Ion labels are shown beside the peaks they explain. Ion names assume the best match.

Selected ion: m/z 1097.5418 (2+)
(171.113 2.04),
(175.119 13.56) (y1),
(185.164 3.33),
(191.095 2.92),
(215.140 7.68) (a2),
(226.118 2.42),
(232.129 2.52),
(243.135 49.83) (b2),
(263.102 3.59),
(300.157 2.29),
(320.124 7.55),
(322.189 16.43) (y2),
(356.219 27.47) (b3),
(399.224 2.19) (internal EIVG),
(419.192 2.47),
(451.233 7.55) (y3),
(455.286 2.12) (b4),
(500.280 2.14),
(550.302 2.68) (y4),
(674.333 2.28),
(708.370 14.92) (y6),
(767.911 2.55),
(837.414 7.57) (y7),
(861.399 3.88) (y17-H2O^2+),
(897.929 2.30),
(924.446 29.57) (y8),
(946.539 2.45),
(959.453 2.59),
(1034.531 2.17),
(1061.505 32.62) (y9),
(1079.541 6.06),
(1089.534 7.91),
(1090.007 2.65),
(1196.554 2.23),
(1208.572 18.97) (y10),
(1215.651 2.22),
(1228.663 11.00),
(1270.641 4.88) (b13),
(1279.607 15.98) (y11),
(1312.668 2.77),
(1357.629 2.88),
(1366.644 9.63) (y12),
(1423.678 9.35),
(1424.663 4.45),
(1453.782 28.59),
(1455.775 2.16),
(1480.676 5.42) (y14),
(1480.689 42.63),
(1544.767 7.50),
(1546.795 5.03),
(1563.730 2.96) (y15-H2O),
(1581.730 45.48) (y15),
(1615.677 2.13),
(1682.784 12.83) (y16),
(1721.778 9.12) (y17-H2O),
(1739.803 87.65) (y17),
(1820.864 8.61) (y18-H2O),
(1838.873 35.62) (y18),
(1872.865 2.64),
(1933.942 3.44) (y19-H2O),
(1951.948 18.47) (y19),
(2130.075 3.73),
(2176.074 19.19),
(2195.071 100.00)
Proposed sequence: LEIVGTTGGSAFHSEGTVEFR (confidence 99%)
Modified residues: none
Bonds covered: 17 of 20
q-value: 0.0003
From protein: UPF0225 protein SRIMR7_00990 (SRIMR7_00990, A0ABY3YS08)
Species: Streptomyces rimosus
Residues whose order the peaks leave open: L1-E2, G16-T17

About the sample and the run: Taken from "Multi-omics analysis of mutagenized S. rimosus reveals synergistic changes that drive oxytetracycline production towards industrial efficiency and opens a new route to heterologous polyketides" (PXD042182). Taxonomy: Streptomyces rimosus subsp. rimosus. Protease used: trypsin. The measurements were made on Q Exactive HF. Fragment m/z values are singly charged equivalents where a charge could be assigned, and as recorded otherwise.